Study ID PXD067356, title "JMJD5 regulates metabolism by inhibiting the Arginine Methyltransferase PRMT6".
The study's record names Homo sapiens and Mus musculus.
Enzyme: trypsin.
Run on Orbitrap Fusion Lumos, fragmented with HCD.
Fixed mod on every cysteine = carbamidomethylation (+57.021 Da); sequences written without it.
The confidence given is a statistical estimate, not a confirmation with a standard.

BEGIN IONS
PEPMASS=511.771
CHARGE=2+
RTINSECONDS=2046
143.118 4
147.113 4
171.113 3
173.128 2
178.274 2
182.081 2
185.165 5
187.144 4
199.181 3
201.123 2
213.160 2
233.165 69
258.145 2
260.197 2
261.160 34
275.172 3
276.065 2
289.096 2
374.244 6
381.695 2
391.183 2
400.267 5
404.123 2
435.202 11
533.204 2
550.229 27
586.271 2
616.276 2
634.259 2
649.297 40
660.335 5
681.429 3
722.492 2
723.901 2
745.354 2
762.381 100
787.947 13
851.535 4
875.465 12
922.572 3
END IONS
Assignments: 147.113 [y1], 275.172 [y2], 435.202 [y3], 550.229 [y4], 649.297 [y5], 762.381 [y6], 381.695 [y6^2], 875.465 [y7], 261.160 [b2], 374.244 [b3], 258.145 [y2-17], 533.204 [y4-17], 745.354 [y6-17], 233.165 [a2], 185.165 [internal-LV-28], 213.160 [internal-LV], 276.065 [internal-DC], 289.096 [internal-CQ], 404.123 [internal-DCQ]
Candidate sequences:
- FLLVDCQK | 99%
PTMs: only the fixed ones; Molecular formula: C46H75N11O13S; Monoisotopic mass: 1021.5267 Da; Share of listed intensity explained: 83%; Backbone bonds with an ion: 7 of 7; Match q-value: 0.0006; Neutral mass: 1021.527 Da